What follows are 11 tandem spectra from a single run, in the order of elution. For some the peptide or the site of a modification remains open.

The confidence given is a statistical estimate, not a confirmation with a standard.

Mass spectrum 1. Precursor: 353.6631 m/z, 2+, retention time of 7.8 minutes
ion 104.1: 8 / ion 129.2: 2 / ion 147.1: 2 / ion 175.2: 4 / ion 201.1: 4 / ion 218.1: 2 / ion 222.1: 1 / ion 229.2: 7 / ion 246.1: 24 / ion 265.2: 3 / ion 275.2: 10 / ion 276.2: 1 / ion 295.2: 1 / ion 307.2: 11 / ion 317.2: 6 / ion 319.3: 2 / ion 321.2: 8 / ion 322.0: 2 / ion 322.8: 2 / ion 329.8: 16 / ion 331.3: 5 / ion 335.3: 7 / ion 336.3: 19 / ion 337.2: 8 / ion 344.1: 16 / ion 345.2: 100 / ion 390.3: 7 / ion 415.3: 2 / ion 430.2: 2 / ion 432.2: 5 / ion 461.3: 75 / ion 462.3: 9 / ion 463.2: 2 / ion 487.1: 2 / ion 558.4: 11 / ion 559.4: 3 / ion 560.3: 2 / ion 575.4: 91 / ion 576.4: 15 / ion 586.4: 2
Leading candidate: MNAN(+0.98)GAK 0.99
Peak assignments: {"y1-H2O": 129.2, "y1": 147.1, "b2-NH3": 229.2, "b2": 246.1, "y3": 275.2, "b3": 317.2, "y4": 390.3, "b4-NH3": 415.3, "b4": 432.2, "y5": 461.3, "y5 13C": 462.3, "y6-NH3": 558.4, "y6-NH3 13C": 559.4, "y6": 575.4, "y6 13C": 576.4}

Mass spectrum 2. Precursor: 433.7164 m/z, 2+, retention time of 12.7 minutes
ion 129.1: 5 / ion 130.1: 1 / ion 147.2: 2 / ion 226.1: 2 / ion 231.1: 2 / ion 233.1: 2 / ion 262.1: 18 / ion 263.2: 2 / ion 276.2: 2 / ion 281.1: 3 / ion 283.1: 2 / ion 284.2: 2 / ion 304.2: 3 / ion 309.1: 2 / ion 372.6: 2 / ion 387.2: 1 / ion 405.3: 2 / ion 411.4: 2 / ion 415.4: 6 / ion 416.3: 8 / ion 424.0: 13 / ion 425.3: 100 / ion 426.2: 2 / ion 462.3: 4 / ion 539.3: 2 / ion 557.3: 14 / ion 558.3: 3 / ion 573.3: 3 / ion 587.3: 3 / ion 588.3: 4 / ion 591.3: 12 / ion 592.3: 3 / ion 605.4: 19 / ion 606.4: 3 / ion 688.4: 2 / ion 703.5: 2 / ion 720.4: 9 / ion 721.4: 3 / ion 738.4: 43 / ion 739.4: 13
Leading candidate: FQESIDK 0.90
Peak assignments: {"y1-H2O": 129.1, "y1": 147.2, "y2": 262.1, "b2": 276.2, "b3-H2O": 387.2, "b3": 405.3, "y4": 462.3, "y5-H2O": 573.3, "b5-H2O": 587.3, "b5-NH3": 588.3, "y5": 591.3, "y5 13C": 592.3, "b5": 605.4, "b5 13C": 606.4, "b6-NH3": 703.5, "b6": 720.4, "b6 13C": 721.4}

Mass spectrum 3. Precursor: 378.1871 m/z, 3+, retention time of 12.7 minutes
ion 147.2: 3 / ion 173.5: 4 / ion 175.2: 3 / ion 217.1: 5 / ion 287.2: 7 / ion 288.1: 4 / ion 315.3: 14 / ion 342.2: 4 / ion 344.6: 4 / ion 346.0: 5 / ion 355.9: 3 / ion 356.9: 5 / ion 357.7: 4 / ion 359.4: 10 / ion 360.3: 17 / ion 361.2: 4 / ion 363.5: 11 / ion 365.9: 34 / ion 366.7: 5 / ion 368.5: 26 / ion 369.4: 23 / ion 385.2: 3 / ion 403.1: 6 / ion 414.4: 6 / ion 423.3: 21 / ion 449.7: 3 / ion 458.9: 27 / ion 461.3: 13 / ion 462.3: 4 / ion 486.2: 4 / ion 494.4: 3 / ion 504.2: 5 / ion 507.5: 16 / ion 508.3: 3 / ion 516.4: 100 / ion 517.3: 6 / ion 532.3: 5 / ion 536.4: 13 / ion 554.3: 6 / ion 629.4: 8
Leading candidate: TN(+0.98)ADTPADAKK 0.99
Peak assignments: {"y1": 147.2, "b2": 217.1, "y6++": 315.3, "y7++": 365.9, "b4": 403.1, "y8++": 423.3, "y9++": 458.9, "y4": 461.3, "y4 13C": 462.3, "b5-H2O": 486.2, "b5": 504.2, "y10-H2O++": 507.5, "y10++": 516.4, "y5": 532.3, "y6": 629.4}

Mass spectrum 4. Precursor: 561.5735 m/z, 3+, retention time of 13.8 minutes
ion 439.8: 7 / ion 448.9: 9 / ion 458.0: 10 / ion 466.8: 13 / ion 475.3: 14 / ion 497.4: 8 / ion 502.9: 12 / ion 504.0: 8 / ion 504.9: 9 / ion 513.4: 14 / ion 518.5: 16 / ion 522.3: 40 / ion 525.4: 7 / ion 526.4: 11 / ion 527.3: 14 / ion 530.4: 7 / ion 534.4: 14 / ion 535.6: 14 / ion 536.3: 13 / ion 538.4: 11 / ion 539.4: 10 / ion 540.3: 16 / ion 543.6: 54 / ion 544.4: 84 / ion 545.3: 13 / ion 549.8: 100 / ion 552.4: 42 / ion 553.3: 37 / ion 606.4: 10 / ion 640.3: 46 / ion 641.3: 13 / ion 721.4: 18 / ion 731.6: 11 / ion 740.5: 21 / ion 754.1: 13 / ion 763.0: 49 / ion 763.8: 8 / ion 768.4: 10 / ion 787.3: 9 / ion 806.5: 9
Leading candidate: ASSAHEGM(+15.99)QQSYAN(+0.98)GK 0.90
Peak assignments: {"y8-H2O++": 439.8, "y8++": 448.9, "y9++ or b10++": 522.3, "y6 or b7": 640.3, "b14++": 740.5, "y14++": 763.0, "y7": 768.4, "b8": 787.3, "y15++": 806.5}

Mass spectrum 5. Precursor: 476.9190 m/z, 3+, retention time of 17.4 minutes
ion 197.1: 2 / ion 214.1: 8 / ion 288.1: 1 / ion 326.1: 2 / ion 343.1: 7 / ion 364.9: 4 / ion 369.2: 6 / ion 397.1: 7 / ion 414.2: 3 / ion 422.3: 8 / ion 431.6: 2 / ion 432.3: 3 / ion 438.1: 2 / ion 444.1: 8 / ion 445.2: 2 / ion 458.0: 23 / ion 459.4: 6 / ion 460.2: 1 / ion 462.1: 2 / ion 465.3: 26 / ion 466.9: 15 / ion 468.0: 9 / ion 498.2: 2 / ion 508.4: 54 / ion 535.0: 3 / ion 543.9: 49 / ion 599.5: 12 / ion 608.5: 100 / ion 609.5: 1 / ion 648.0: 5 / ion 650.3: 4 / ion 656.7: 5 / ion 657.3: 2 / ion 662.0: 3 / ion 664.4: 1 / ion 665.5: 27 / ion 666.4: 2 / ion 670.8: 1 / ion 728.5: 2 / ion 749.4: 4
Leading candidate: VNEATAN(+0.98)GVRPATK 0.98
Peak assignments: {"b2-NH3": 197.1, "b2": 214.1, "b3": 343.1, "y7++": 364.9, "b4-NH3": 397.1, "b4": 414.2, "y8++": 422.3, "y13+++": 444.1, "y9++": 458.0, "y10++": 508.4, "y11++": 543.9, "y12-H2O++": 599.5, "y12++": 608.5, "y13++": 665.5}

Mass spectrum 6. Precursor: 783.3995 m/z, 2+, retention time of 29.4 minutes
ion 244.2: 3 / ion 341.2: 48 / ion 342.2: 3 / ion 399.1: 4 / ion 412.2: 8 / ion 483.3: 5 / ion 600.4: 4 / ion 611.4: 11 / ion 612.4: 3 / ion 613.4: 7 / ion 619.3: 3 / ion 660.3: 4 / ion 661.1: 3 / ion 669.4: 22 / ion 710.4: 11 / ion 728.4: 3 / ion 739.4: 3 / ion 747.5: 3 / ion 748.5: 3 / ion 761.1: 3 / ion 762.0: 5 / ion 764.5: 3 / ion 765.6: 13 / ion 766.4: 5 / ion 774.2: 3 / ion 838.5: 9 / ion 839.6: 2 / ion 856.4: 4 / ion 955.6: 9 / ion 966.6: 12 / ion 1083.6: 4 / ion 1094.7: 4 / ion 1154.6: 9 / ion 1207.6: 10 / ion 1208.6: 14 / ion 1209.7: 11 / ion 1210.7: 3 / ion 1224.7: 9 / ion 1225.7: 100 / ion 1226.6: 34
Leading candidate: DIQN(+0.98)QQQVQAAPPK 0.90; DIQNQ(+0.98)QQVQAAPPK 0.05
These differ only in where the modification sits.
Peak assignments for the leading candidate: {"y2": 244.2, "y3": 341.2, "y4": 412.2, "y5": 483.3, "b5": 600.4, "y6": 611.4, "y6 13C": 612.4, "y12++": 669.4, "y7": 710.4, "b6": 728.4, "y8": 838.5, "y8 13C": 839.6, "b7": 856.4, "b8": 955.6, "y9": 966.6, "b9": 1083.6, "y10": 1094.7, "b10": 1154.6, "b11-H2O": 1207.6, "b11-NH3": 1208.6, "y11": 1209.7, "y11 13C": 1210.7, "b11": 1225.7, "b11 13C": 1226.6}

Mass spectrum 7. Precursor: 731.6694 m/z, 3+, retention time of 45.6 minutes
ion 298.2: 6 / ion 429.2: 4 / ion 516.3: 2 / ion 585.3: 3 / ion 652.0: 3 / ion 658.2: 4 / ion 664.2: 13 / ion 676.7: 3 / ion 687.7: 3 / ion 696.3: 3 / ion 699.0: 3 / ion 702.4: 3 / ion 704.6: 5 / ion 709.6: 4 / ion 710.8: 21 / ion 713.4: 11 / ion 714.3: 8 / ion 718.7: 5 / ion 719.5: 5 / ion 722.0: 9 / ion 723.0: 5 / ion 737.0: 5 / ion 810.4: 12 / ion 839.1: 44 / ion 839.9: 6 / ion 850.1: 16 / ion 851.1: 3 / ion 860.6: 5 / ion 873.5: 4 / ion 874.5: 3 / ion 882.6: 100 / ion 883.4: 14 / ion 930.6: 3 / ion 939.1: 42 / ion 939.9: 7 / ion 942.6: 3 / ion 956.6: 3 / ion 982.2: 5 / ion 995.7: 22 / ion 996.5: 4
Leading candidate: TTLISGFPGENADDHNQTM(+15.99)K picked at isotope +1 0.80; TTLISGFP(+15.99)GENADDHNQTMK picked at isotope +1 0.05
These differ only in where the modification sits.
Peak assignments for the leading candidate: {"b3-H2O": 298.2, "b4": 429.2, "b5": 516.3, "y18+++": 664.2, "b7-H2O": 702.4, "y13++": 737.0, "y14++": 810.4, "y15++": 839.1, "y16++": 882.6, "y17++": 939.1, "y18++": 995.7}

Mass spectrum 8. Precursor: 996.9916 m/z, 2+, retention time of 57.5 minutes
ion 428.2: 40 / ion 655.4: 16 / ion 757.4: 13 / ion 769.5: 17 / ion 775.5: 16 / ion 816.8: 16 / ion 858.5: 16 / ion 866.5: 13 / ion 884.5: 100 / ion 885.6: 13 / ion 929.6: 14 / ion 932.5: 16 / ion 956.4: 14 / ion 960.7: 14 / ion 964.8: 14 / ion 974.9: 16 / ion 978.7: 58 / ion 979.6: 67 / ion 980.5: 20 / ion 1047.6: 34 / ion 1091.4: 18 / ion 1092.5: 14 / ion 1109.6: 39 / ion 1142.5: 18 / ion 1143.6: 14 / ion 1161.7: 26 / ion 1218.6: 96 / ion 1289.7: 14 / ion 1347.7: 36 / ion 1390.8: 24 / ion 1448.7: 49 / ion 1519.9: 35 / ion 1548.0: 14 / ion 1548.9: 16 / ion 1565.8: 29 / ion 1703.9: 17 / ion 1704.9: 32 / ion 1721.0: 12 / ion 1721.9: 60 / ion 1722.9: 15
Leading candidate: FNVIATEGNYN(+0.98)NNIGVPR 0.85; FNVIATEGNYNN(+0.98)NIGVPR 0.15
These differ only in where the modification sits.
Peak assignments for the leading candidate: {"y4": 428.2, "y6": 655.4, "b7-H2O": 757.4, "y7": 769.5, "b7": 775.5, "y8-H2O or y16++": 866.5, "y8": 884.5, "y8 13C": 885.6, "y9": 1047.6, "b10": 1109.6, "y10": 1161.7, "y11": 1218.6, "y12": 1347.7, "y13": 1448.7, "y14": 1519.9, "b14-NH3": 1548.9, "b14": 1565.8, "b16-H2O": 1703.9, "b16": 1721.9, "b16 13C": 1722.9}

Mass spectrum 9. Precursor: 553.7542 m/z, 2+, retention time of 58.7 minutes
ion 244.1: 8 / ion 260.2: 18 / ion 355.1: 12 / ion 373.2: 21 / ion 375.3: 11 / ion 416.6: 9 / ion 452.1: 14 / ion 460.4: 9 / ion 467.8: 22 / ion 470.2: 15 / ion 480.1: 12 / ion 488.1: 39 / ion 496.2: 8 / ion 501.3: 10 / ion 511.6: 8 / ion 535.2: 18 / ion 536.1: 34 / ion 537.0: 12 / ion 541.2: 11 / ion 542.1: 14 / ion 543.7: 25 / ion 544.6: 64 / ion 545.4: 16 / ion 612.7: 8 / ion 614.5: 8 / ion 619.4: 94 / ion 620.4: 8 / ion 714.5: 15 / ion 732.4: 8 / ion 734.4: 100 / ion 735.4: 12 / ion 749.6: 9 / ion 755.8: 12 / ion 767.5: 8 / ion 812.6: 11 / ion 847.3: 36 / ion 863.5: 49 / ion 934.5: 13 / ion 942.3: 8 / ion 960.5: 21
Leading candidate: N(+0.98)GAEDPFDIK 0.99
Peak assignments: {"b3": 244.1, "y2": 260.2, "b4-H2O": 355.1, "b4": 373.2, "y3": 375.3, "y8++": 467.8, "b5-H2O": 470.2, "b5": 488.1, "y9++": 496.2, "precursor-H2O++": 544.6, "y5": 619.4, "y5 13C": 620.4, "b7": 732.4, "y6": 734.4, "y6 13C": 735.4, "b8": 847.3, "y7": 863.5, "y8": 934.5, "b9-H2O": 942.3, "b9": 960.5}

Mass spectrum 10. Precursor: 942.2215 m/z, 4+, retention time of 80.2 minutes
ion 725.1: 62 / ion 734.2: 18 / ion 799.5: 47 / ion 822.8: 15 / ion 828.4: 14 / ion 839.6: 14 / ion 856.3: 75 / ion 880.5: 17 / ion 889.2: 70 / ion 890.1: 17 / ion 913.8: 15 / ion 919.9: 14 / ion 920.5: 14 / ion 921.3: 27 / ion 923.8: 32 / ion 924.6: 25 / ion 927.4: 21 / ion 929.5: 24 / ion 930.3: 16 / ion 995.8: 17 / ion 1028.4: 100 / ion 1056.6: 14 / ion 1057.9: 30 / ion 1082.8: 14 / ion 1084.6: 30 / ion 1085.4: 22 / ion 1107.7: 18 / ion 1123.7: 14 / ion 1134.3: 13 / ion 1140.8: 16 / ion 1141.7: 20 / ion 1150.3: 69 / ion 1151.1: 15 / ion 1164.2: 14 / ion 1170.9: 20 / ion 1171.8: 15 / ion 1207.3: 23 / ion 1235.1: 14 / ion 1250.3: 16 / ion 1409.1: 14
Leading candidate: IVADNAAAINELASLMIFMPESAAVDGLNSNAGFAEK picked at isotope +1 0.55; anything else 0.45
Peak assignments: {"b16++": 799.5, "b9": 839.6, "b17++": 856.3, "y18++": 889.2, "b18-H2O++ or y9-NH3": 920.5, "b18++": 929.5, "y20++": 1028.4, "y21++": 1084.6, "y22++": 1150.3, "y24++": 1250.3}

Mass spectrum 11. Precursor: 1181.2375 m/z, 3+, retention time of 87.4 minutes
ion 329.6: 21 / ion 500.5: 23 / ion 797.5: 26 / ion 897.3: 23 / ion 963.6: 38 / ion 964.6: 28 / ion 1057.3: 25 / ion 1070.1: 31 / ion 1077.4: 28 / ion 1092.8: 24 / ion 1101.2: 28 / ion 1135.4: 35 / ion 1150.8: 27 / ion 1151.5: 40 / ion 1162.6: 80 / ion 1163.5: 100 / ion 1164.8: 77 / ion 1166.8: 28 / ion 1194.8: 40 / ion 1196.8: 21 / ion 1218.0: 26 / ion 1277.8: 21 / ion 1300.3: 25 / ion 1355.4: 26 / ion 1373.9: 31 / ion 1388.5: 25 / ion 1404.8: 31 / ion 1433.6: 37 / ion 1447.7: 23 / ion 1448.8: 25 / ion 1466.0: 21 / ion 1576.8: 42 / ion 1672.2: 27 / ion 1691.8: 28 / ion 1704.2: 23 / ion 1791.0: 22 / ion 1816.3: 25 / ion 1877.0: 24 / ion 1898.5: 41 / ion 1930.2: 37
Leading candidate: QADTYNVPRMAFINKMDIM(+15.99)GADFYGAVDQIK picked at isotope +3 0.15; QADTYNVPRMAFINKM(+15.99)DIMGADFYGAVDQIK picked at isotope +3 0.05; QADTYNVPRM(+15.99)AFINKMDIMGADFYGAVDQIK picked at isotope +3 0.05; anything else 0.75
These differ only in where the modification sits.
Peak assignments for the leading candidate: {"y24++": 1373.9, "b25++": 1433.6}

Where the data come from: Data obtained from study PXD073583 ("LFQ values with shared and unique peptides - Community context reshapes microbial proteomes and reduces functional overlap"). Synthetic consortia of gut-derived bacteria were grown as single cultures, pairwise cultures and four-member communities in YCFA medium with wheat straw fiber or fructose as the carbon source. Proteomes of cell pellets and supernatants were profiled to test how community partners, versus carbon source, shape each species' protein abundance and functional overlap. The sample: medium: YCFA medium. Digestion protease: trypsin. Fragmentation | CID. Fragment m/z values are accurate only to about 0.5.